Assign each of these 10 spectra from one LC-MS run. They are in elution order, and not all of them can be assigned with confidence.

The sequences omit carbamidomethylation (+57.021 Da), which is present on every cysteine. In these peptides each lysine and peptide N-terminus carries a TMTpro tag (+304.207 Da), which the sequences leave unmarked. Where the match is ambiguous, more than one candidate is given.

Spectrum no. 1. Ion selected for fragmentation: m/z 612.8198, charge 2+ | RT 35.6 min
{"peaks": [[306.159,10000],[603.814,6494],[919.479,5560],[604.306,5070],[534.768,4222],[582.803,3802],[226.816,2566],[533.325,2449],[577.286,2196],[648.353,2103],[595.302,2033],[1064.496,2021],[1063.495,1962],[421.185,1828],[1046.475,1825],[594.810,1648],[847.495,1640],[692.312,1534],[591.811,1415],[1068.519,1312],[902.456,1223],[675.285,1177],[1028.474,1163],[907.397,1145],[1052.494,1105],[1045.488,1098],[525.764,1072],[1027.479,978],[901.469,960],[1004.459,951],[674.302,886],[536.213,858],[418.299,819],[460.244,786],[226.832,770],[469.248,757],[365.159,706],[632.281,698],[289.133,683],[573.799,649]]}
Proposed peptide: IDDRDMR
Estimated probability: 0.99
Fragment ions: 289.133 (y2-NH3) | 306.159 (y2) | 418.299 (b1) | 421.185 (y3) | 460.244 (b5++) | 525.764 (b6++) | 533.325 (b2) | 577.286 (y4) | 603.814 (p-H2O++) | 604.306 (p-NH3++) | 648.353 (b3) | 674.302 (y5-H2O) | 675.285 (y5-NH3) | 692.312 (y5) | 901.469 (b5-H2O) | 902.456 (b5-NH3) | 919.479 (b5)

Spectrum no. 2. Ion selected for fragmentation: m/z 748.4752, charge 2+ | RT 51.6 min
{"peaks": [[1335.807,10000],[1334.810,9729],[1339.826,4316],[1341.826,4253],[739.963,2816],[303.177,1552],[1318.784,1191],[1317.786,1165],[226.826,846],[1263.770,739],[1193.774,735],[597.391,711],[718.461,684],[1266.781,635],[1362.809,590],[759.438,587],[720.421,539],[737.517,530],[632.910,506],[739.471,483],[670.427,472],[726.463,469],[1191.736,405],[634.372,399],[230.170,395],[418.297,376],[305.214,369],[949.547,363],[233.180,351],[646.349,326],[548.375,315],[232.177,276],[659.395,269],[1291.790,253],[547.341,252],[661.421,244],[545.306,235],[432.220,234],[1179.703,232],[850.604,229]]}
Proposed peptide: KLTLEAGR
Estimated probability: 0.99
Fragment ions: 303.177 (y3) | 305.214 (cleaved tag) | 432.220 (y4) | 545.306 (y5) | 597.391 (b5++) | 632.910 (b6++) | 646.349 (y6) | 661.421 (b7++) | 737.517 (b1) | 739.471 (p-H2O++) | 739.963 (p-NH3++) | 759.438 (y7) | 850.604 (b2) | 1193.774 (b5)

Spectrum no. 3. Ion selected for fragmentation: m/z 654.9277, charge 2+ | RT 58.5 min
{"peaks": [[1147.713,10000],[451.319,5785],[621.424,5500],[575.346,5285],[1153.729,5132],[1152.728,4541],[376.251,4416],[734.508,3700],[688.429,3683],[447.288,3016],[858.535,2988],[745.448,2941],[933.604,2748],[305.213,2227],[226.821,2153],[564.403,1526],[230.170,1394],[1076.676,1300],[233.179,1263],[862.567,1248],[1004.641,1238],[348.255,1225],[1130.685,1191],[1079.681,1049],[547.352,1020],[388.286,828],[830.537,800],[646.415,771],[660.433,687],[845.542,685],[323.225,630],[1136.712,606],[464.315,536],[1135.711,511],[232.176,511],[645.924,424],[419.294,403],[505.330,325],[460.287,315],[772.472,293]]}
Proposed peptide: AAQLGLK
Estimated probability: 0.50
Other possibilities: AAQIGLK, probability 0.50
Leucine and isoleucine cannot be told apart here.
Fragment ions for the first candidate: 305.213 (cleaved tag) | 348.255 (a1) | 376.251 (b1) | 419.294 (a2) | 447.288 (b2) | 451.319 (y1) | 547.352 (a3) | 564.403 (y2) | 575.346 (b3) | 621.424 (y3) | 645.924 (p-H2O++) | 646.415 (p-NH3++) | 660.433 (a4) | 688.429 (b4) | 734.508 (y4) | 745.448 (b5) | 830.537 (a6) | 845.542 (y5-NH3) | 858.535 (b6) | 862.567 (y5) | 933.604 (y6)

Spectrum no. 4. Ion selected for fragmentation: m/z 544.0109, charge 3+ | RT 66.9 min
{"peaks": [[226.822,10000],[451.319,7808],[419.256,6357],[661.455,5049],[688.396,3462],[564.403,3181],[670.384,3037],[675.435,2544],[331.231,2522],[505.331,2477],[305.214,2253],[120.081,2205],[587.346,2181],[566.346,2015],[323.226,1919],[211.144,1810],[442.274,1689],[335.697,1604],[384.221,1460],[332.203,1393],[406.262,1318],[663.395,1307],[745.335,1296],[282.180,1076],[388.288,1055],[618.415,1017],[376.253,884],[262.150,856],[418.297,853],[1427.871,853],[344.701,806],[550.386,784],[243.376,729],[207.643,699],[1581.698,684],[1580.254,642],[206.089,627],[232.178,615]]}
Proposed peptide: NPATPLAPLK
Estimated probability: 0.99
Fragment ions: 211.144 (int(PL)) | 282.180 (int(PLA)) | 305.214 (cleaved tag) | 331.231 (y3++) | 419.256 (b1) | 451.319 (y1) | 564.403 (y2) | 587.346 (b3) | 661.455 (y3) | 670.384 (b4-H2O) | 688.396 (b4)

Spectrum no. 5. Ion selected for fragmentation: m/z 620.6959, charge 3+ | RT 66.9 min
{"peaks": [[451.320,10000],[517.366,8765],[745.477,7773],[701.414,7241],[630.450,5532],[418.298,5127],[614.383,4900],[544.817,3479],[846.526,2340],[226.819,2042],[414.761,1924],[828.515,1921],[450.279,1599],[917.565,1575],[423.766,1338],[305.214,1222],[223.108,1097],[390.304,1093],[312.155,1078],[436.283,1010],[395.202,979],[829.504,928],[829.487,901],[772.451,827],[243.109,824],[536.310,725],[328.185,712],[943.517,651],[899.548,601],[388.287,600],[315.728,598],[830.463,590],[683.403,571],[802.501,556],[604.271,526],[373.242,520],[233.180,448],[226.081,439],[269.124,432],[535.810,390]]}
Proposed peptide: IVLDTANGASYK
Estimated probability: 0.99
Fragment ions: 243.109 (int(ANG)) | 305.214 (cleaved tag) | 328.185 (int(VLD)) | 390.304 (a1) | 418.298 (b1) | 451.320 (y1) | 517.366 (b2) | 614.383 (y2) | 630.450 (b3) | 683.403 (y3-H2O) | 701.414 (y3) | 745.477 (b4) | 772.451 (y4) | 828.515 (b5-H2O) | 846.526 (b5) | 899.548 (b6-H2O) | 917.565 (b6) | 943.517 (y6)

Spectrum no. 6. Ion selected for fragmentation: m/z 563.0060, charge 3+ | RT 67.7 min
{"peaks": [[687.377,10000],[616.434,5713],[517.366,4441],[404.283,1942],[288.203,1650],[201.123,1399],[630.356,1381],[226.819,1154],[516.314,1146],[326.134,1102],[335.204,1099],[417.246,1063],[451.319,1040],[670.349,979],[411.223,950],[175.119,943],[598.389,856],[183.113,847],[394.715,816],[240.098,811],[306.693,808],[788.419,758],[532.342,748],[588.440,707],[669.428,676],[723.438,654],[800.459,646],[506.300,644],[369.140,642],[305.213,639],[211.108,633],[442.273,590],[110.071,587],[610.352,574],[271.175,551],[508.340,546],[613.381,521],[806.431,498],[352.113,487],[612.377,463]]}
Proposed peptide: ANTQSLVAFK
Estimated probability: 0.90
Fragment ions: 305.213 (cleaved tag) | 451.319 (y1) | 598.389 (y2) | 669.428 (y3) | 788.419 (b5-H2O) | 806.431 (b5)

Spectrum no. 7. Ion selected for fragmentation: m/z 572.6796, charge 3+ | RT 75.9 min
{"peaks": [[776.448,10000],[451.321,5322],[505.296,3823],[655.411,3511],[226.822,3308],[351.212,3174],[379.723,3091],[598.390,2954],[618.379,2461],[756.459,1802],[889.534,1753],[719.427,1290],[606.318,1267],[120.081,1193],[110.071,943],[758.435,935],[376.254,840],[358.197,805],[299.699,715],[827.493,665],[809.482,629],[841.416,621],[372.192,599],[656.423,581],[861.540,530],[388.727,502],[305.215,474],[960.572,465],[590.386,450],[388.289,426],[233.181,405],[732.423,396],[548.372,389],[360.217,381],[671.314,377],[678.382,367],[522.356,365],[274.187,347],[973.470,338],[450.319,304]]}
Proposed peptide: AEITGLATGFK
Estimated probability: 0.99
Fragment ions: 120.081 (Imm-F) | 299.699 (y2++) | 305.215 (cleaved tag) | 376.254 (b1) | 451.321 (y1) | 505.296 (b2) | 590.386 (a3) | 598.390 (y2) | 618.379 (b3) | 655.411 (y3) | 719.427 (b4) | 756.459 (y4) | 758.435 (b5-H2O) | 776.448 (b5) | 809.482 (y5-H2O) | 827.493 (y5) | 861.540 (a6) | 889.534 (b6) | 960.572 (b7)

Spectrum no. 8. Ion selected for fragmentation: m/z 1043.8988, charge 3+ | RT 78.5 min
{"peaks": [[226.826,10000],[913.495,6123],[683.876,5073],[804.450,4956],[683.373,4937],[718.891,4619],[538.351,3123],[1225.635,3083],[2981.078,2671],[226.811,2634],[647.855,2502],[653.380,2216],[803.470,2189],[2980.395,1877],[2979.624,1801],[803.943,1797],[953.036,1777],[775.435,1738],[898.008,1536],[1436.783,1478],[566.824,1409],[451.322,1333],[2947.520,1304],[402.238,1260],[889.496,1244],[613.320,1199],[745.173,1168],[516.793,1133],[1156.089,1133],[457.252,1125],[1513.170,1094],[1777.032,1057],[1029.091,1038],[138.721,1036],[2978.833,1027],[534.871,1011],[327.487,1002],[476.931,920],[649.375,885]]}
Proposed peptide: RGAVDQTVYAALGLGQPTNPYDSK
Estimated probability: 0.99
Fragment ions: 402.238 (b5++) | 451.322 (y1) | 457.252 (y5++) | 516.793 (b7++) | 538.351 (y2) | 613.320 (y8++) | 647.855 (b9++) | 653.380 (y3) | 683.373 (b10++) | 683.876 (b10++ iso1) | 718.891 (b11++) | 775.435 (b12++) | 803.470 (b5) | 803.943 (b13++) | 913.495 (y5) | 953.036 (b16++) | 1225.635 (y8) | 1436.783 (b11)

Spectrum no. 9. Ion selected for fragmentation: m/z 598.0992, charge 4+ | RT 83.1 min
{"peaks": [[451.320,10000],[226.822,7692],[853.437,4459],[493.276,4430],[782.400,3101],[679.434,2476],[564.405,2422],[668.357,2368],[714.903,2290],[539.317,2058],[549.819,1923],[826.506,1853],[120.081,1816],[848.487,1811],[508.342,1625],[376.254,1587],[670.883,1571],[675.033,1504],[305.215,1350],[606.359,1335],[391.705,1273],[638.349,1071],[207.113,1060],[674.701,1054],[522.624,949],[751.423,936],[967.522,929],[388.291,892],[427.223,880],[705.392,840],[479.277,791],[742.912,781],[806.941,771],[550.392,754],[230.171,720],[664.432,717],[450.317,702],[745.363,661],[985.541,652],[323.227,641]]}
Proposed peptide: EGFPLHLIESGQLNVK
Estimated probability: 0.99
Fragment ions: 120.081 (Imm-F) | 305.215 (cleaved tag) | 451.320 (y1) | 493.276 (b6++) | 549.819 (b7++) | 550.392 (y2) | 606.359 (b8++) | 638.349 (b3) | 664.432 (y3) | 670.883 (b9++) | 705.392 (b10-H2O++) | 742.912 (b11++) | 806.941 (b12++) | 848.487 (b5) | 985.541 (b6)

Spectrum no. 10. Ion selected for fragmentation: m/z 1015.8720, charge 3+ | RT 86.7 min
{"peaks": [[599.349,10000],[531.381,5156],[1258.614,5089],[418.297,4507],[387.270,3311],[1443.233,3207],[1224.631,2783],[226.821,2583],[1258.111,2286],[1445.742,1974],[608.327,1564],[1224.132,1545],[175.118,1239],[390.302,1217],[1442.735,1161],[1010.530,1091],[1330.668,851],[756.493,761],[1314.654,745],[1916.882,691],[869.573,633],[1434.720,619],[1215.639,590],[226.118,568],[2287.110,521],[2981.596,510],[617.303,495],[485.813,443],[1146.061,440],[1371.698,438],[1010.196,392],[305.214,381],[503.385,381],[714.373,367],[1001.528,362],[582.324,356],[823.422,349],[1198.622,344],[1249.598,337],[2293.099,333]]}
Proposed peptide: LLPQITMGNELSNDMLTRDPDVIR
Estimated probability: 0.90
Fragment ions: 175.118 (y1) | 226.118 (int(PQ)) | 305.214 (cleaved tag) | 387.270 (y3) | 390.302 (a1) | 418.297 (b1) | 503.385 (a2) | 531.381 (b2) | 582.324 (y5-NH3) | 599.349 (y5) | 608.327 (y10++) | 714.373 (y6) | 756.493 (b4) | 869.573 (b5) | 1010.196 (p-NH3+++) | 1010.530 (p-NH3+++ iso1) | 1198.622 (y10-NH3) | 1215.639 (y10) | 1224.132 (b19++) | 1224.631 (b19++ iso1) | 1249.598 (y22-NH3++) | 1258.111 (y22++) | 1258.614 (y22++ iso1) | 1314.654 (y23++) | 1330.668 (y11)

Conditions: Sample: Bdellovibrio bacteriovorus HD100. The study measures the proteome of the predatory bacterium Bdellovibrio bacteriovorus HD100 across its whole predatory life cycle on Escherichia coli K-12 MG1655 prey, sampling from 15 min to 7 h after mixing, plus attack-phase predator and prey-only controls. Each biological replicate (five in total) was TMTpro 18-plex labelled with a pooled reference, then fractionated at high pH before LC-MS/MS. Cell pellets boiled in SDS/DTT, SP3 cleanup, trypsin digestion, TMTpro 18-plex labelling with pooled reference, high-pH reversed-phase prefractionation into 9 pools, nano-LC C18 DDA on Orbitrap with HCD. Sample details: strain: HD100 and K-12 MG1655; material: cell pellet; genotype: wild type; medium: Ca/HEPES buffer. The protease here was trypsin. Spectra were acquired on Orbitrap Fusion Lumos.